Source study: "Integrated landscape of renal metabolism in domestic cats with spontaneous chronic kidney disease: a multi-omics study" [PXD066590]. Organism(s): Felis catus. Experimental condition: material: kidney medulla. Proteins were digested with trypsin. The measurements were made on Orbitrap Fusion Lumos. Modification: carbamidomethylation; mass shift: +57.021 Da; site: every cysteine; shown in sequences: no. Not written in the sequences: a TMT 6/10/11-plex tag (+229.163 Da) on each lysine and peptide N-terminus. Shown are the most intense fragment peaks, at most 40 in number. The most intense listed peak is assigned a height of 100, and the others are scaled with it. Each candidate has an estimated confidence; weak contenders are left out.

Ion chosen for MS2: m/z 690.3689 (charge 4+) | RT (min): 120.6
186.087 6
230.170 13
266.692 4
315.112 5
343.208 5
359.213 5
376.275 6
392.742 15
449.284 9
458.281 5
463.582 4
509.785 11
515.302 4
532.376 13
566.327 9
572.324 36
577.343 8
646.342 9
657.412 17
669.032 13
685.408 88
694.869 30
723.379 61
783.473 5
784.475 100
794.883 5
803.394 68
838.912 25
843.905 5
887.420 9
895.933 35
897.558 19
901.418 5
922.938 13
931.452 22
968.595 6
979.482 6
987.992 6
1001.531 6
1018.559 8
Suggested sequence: EVGGIVLANACGPCIGQWDRK
Estimated confidence: 0.99
Monoisotopic mass: 2757.4460 Da; Mass error: +0.2 ppm; Intensity explained: 91%; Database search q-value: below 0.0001; Precursor neutral mass: 2757.446 Da; Order not shown by the fragments: G16-D19
Peak annotations: 186.09 (AN internal), 230.17 (whole tag), 266.69 (y2++), 315.11 (CGP internal), 359.21 (b1), 376.28 (y1), 458.28 (b2), 463.58 (y9+++), 509.79 (y6++), 515.30 (b3), 532.38 (y2), 566.33 (y7++), 572.32 (b4), 646.34 (y8++), 657.41 (a5), 685.41 (b5), 694.87 (y9++), 723.38 (y10++), 784.48 (b6), 794.88 (y11-NH3++), 803.39 (y11++), 838.91 (y12++), 887.42 (y13-NH3++), 895.93 (y13++), 897.56 (b7), 922.94 (y14-NH3++), 931.45 (y14++), 968.60 (b8), 979.48 (y15-NH3++), 987.99 (y15++), 1001.53 (y6-NH3), 1018.56 (y6)